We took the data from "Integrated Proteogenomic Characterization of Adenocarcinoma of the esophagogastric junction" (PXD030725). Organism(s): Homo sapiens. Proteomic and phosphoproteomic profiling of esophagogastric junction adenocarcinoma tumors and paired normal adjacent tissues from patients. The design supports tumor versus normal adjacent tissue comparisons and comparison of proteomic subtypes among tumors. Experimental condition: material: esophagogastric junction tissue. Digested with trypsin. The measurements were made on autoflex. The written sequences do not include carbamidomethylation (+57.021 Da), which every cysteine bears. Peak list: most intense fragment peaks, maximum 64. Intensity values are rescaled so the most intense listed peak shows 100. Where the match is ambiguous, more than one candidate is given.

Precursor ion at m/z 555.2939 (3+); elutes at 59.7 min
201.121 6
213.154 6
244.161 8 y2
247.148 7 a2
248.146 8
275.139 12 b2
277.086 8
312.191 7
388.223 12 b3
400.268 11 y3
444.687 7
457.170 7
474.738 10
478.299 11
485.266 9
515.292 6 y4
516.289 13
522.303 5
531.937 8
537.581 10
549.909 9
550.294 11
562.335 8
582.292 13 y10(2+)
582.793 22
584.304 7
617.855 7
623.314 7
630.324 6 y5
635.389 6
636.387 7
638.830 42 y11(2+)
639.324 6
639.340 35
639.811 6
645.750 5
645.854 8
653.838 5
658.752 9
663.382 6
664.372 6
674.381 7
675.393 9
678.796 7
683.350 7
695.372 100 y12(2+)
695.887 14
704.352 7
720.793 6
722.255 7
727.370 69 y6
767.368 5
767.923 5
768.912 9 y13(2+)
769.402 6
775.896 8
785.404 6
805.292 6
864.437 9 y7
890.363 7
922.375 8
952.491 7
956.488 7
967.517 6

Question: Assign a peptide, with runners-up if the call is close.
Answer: [+26.0157]-TFIIGELHPDDRPK
Confidence: 85%
Competing matches: none

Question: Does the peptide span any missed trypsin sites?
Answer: There are none.